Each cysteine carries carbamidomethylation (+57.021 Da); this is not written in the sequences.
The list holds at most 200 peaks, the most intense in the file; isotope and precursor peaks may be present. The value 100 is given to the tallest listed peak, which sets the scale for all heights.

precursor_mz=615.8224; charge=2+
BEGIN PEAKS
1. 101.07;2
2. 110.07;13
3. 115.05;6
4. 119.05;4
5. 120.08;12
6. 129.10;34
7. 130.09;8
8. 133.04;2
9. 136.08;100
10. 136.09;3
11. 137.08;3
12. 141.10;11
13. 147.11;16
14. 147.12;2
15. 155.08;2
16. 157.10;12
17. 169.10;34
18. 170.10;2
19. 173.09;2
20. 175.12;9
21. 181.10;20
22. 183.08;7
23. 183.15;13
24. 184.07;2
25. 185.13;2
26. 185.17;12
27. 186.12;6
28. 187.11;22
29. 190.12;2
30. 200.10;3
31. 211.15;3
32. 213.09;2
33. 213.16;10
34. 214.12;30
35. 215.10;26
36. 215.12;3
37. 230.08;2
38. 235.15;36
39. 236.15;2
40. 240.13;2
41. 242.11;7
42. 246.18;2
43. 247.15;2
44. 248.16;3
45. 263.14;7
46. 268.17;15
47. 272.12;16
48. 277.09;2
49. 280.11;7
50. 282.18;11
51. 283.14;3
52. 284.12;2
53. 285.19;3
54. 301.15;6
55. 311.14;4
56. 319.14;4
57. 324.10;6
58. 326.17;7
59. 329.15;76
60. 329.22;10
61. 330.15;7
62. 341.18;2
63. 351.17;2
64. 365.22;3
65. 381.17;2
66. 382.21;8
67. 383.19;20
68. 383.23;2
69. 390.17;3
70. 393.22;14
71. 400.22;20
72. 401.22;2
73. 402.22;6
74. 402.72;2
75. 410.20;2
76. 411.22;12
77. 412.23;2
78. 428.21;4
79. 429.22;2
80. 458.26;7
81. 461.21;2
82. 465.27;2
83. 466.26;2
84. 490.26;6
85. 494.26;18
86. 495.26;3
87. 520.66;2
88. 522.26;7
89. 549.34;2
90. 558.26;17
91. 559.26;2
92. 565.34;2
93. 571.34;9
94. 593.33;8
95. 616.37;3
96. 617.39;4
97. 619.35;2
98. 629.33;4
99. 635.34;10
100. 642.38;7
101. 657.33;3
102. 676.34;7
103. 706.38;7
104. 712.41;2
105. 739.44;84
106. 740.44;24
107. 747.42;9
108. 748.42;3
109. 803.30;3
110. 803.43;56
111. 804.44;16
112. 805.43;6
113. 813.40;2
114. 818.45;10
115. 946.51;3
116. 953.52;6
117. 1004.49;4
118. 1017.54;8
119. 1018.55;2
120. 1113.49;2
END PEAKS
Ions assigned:
147.11 → y1 +K
246.18 → y2 +V
393.22 → y3 +M[+15.9949]
522.26 → y4 +E
635.34 → y5 +L
706.38 → y6 +A
803.43 → y7 +P
402.22 → y7 2+
1017.54 → y9 +DV
115.05 → b2 +GG
214.12 → b3 +V
329.15 → b4 +D
428.21 → b5 +V
129.10 → y1-H2O
130.09 → y1-NH3
329.22 → y3-CH4SO
458.26 → y4-CH4SO
571.34 → y5-CH4SO
642.38 → y6-CH4SO
739.44 → y7-CH4SO
311.14 → b4-H2O
410.20 → b5-H2O
186.12 → a3
301.15 → a4
400.22 → a5
268.17 → internal VPA
272.12 → internal GVD
282.18 → internal PAL
383.19 → internal DVPA
390.17 → internal LEM[+15.9949]
411.22 → internal VDVP
558.26 → internal PALEM[+15.9949]
657.33 → internal PALEM[+15.9949]V
215.12 → b3 M+1
330.15 → b4 M+1
401.22 → a5 M+1
402.72 → y7 2+ M+1
412.23 → internal VDVP M+1
559.26 → internal PALEM[+15.9949] M+1
740.44 → y7-CH4SO M+1
804.44 → y7 M+1
Best candidate: GGVDVPALEM[+15.9949]VK [99%]
PTMs: oxidation on M10
Precursor error: -1.9 ppm
Intensity explained: 51%
Cleavages seen: 10 of 11
Neutral mass: 1229.630 Da
Residues whose order the peaks leave open: none

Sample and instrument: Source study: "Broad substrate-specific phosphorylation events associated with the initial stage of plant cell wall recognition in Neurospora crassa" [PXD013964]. Organism: Neurospora crassa. Recorded for this sample: strain: FGSC 2489; genotype: wild type; medium: Vogel's salts, pre-grown on 2% sucrose; treatment: D-xylose; dose: 2 mM; time: 2 minute. Proteins were subjected to digestion with trypsin. The experiment used Q Exactive as its mass spectrometer.